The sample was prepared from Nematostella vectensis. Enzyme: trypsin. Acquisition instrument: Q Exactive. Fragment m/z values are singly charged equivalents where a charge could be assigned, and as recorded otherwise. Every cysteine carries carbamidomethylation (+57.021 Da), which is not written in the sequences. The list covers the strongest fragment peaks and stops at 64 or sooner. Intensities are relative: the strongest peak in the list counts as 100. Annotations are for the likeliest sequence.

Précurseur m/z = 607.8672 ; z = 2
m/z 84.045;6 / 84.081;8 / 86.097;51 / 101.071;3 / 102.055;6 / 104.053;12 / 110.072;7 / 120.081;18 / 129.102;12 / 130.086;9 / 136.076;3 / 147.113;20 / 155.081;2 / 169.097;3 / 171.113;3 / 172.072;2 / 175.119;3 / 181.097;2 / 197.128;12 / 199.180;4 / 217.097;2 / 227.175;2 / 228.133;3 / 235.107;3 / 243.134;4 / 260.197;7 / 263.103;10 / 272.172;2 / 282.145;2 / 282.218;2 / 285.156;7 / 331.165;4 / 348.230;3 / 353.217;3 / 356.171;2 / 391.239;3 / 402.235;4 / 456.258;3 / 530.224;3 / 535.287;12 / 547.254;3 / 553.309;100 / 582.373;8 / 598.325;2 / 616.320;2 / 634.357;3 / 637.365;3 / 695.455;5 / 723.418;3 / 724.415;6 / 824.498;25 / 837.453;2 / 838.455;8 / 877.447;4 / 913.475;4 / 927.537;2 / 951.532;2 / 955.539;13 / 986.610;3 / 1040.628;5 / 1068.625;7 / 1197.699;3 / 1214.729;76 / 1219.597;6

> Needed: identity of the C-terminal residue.
K, lysine.

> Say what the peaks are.
* 147.113 = y1
* 260.197 = y2
* 391.239 = y3
* 582.373 = b6
* 695.455 = b7
* 348.230 = b7++
* 824.498 = b8
* 955.539 = b9
* 1068.625 = b10
* 129.102 = y1-H2O
* 130.086 = y1-NH3
* 1040.628 = a10
* 1214.729 = precursor
* 84.045 = imm(E-H2O)
* 84.081 = imm(K-NH3)
* 86.097 = imm(L/I)
* 102.055 = imm(E)
* 104.053 = imm(M)

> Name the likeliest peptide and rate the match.
RAAGIILEMIK, 99%

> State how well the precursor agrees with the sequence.
The m/z should be 607.8681 in theory, so the error is -1.5 ppm.

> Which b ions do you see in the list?
b6, b7, b8, b9 and b10.

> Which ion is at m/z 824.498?
The annotation at m/z 824.498 is b8, which stands for the first 8 residues (RAAGIILE), charge 1+.